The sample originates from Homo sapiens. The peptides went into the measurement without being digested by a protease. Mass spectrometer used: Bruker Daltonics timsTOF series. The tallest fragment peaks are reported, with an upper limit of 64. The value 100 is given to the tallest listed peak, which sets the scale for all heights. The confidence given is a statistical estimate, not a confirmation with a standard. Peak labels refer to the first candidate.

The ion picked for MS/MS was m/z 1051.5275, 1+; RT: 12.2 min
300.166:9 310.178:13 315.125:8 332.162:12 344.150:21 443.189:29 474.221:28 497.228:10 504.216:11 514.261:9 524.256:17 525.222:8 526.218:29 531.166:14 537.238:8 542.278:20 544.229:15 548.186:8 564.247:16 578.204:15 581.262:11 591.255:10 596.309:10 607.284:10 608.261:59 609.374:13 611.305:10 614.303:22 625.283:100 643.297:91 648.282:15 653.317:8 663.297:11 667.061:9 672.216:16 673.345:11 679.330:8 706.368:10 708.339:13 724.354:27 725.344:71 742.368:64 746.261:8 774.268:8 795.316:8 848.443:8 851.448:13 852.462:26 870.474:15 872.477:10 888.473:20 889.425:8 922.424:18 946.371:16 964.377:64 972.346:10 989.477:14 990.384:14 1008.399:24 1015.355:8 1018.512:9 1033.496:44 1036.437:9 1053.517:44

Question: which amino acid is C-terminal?
Tyrosine, symbol Y.

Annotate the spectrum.
y2 +KY at 310.18, y5 +TVV at 609.37, y7 +NQ at 851.45, b3 +AEN at 315.13, b4 +Q at 443.19, b5 +T at 544.23, b6 +V at 643.30, b7 +V at 742.37, b8 +K at 870.47, b5-18 at 526.22, b6-18 at 625.28, b7-18 at 724.35, b7-17 at 725.34, b8-18 at 852.46, prec-18 at 1033.50, internal-NQT at 344.15

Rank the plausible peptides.
AENQTVVKY
Reliability: 99%

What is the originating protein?
Nuclear pore complex protein Nup160 (NUP160, Q12769), residues 413 to 421.